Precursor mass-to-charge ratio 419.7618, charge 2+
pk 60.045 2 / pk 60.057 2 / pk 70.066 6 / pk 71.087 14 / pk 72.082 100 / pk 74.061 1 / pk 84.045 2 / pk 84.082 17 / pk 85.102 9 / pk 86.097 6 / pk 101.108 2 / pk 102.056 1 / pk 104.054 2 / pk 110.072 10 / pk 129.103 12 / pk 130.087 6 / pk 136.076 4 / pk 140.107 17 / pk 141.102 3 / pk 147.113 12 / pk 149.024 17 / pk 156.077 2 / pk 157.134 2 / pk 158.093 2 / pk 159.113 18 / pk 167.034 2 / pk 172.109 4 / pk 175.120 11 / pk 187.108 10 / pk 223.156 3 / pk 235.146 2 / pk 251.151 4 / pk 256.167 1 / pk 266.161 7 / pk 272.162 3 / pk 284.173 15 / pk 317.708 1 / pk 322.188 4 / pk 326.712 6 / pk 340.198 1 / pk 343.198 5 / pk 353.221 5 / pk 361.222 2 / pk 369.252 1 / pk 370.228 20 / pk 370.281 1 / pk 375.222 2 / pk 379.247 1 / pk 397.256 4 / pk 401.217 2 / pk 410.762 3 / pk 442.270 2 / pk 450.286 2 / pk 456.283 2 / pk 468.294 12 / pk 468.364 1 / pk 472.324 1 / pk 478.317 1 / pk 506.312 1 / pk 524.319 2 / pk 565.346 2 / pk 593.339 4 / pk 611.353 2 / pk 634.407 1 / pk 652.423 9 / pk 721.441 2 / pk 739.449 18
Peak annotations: immonium V (72.082), y6^2 (370.228), y6 (739.449), a2 (159.113), immonium K-NH3 (84.082), y2 (284.173), y1 (147.113), y1-H2O (129.103), y4 (468.294), immonium H (110.072), b2 (187.108), y5 (652.423), y2-H2O (266.161), y5^2 (326.712), y1-NH3 (130.087), immonium L/I (86.097), b3-H2O (353.221), int. SK[Propionyl]A (343.198), y3 (397.256), int. ALH (322.188), int. LH (251.151), int. SK[Propionyl] (272.162), int. LH-CO (223.156), y6-H2O (721.441), y6-H2O^2 (361.222), y4-H2O (450.286), int. SK[Propionyl]AL (456.283), immonium S (60.045), b4 (442.270), immonium K (101.108), int. K[Propionyl]ALH (506.312), int. K[Propionyl]AL (369.252), int. K[Propionyl]A (256.167), y3-H2O (379.247)
Interpretation: VSK[Propionyl]ALHK
Probability correct: 0.90
Lower-ranked matches: -
Mods: propionylation on K3
Mass error: +2.2 ppm
Backbone bonds with an ion: 6 of 6
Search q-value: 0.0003
Source protein: Alpha-1-antiproteinase (SERPINA1, P34955)
Species: Bos taurus
Measured neutral mass: 837.509 Da

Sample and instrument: The biological material was derived from Homo sapiens. Proteins were proteolysed with trypsin. Which instrument and fragmentation? Q Exactive HF and HCD.